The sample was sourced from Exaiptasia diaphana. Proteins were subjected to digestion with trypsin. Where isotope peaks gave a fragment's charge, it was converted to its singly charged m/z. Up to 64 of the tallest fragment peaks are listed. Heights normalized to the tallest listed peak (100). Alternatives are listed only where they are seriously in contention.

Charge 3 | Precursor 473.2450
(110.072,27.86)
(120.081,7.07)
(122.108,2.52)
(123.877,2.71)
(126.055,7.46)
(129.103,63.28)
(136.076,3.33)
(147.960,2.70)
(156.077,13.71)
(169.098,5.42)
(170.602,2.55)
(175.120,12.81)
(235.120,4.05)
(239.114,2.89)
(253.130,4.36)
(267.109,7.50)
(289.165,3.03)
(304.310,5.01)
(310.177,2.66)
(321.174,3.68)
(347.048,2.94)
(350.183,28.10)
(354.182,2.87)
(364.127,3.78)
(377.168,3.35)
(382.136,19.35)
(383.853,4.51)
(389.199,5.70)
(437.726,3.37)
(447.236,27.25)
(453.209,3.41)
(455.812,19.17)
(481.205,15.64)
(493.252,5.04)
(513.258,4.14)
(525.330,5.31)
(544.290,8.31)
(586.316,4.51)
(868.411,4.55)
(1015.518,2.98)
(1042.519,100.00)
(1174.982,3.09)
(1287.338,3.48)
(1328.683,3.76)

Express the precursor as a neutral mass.
The value is 1416.713 Da, the product of (m/z − 1.00728) and 3.

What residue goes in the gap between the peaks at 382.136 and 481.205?
Observed 99.069, residue mass 99.068, matched to valine (V).

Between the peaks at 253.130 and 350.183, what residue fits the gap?
Spacing 97.053 -> proline (P), residue mass 97.053.

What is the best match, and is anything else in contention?
HEDVKPAPPPPPH [near certain, 99%]

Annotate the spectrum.
y1: 156.077
y2: 253.130
y3: 350.183
y4: 447.236
y5: 544.290
y6++: 321.174
b2: 267.109
b3: 382.136
b4: 481.205
b7++: 389.199
b8++: 437.726
y2-H2O: 235.120
b3-H2O: 364.127
a2: 239.114
a4: 453.209
H immonium: 110.072

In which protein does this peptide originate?
protein-tyrosine-phosphatase (A0A913X3Y5), residues 545 to 557.

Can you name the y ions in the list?
y1, y2, y3, y4, y5 and y6.

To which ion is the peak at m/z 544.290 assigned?
m/z: 544.290 | Ion: y5 | Description: the last 5 residues (PPPPH), charge 1+

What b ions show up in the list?
b2, b3, b4, b7 and b8.